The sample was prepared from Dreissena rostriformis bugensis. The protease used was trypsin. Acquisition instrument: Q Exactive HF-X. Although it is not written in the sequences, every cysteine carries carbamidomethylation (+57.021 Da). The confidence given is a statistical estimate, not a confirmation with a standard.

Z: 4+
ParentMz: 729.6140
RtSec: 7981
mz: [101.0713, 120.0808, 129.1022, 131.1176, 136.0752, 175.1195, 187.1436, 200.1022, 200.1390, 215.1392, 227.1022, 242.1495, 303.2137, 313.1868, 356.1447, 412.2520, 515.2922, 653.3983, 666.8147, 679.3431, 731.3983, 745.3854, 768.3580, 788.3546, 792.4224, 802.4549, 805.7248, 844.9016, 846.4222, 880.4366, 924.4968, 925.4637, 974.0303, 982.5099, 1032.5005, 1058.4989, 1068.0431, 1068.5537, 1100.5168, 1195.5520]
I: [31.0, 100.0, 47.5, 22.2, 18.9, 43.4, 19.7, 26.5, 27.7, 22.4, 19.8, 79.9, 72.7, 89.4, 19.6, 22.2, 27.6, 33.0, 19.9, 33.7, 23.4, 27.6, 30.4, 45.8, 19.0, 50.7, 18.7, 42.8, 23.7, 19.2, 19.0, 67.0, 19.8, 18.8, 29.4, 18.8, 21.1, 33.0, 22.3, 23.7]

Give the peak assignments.
175.1195 (y1), 303.2137 (y2), 731.3983 (y6), 846.4222 (y7), 1032.5005 (y9), 1195.5520 (y10), 666.8147 (y11^2), 788.3546 (y14^2), 844.9016 (y15^2), 1058.4989 (y19^2), 242.1495 (b2), 313.1868 (b3), 653.3983 (b6), 200.1022 (int. QA), 412.2520 (int. ALQV), 101.0713 (imm Q), 120.0808 (imm F), 136.0752 (imm Y)

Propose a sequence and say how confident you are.
IQALQVFADQLIGGEHYDADAIEDKR (prob. 90%)

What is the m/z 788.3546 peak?
m/z 788.3546 = y14^2; the last 14 residues (GGEHYDADAIEDKR), charge 2+.

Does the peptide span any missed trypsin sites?
1 skipped, after K25.

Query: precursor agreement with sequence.
The mass error is -6.6 ppm, as the calculated m/z is 729.6188.

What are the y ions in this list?
y1, y2, y6, y7, y9, y10, y11, y14, y15 and y19.